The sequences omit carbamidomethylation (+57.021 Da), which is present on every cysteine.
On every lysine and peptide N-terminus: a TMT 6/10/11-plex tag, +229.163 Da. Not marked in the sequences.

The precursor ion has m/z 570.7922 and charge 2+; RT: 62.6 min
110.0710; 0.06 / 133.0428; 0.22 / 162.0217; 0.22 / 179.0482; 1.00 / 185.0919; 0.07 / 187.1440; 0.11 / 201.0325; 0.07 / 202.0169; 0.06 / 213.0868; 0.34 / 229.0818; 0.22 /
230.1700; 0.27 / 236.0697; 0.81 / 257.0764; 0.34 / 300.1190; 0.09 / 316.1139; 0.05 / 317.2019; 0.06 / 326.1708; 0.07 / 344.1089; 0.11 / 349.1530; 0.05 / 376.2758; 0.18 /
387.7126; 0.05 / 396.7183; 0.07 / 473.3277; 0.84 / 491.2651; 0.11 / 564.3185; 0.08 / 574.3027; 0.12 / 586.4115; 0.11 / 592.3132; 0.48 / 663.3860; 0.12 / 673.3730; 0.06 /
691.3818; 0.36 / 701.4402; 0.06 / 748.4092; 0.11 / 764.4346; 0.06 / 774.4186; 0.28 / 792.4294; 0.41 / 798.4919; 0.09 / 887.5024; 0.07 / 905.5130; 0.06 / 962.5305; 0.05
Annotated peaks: 179.0482: y1, 236.0697: y2, 349.1530: y3, 317.2019: b1, 491.2651: b3, 592.3132: b4, 691.3818: b5, 792.4294: b6, 905.5130: b7, 962.5305: b8, 574.3027: b4-18, 673.3730: b5-18, 774.4186: b6-18, 887.5024: b7-18, 564.3185: a4, 663.3860: a5, 764.4346: a6, 133.0428: imm C(cam), 230.1700: whole tag
Likeliest peptide: SSSTVTLGC
Confidence: 0.99
PTMs: only the fixed ones | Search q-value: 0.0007 | Precursor neutral mass: 1139.570 Da | Termini: one end was not made by the enzyme | Residues the ladder does not order: none

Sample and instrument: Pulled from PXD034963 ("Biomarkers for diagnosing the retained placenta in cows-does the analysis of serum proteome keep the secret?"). Species sampled: Bos taurus. Sample conditions: material: serum; time: 12-24 h after calving; mixed groups: retained placenta and physiologic puerperium samples plus pooled internal standard. Digestion was done with trypsin. Instrument for these spectra: Q Exactive.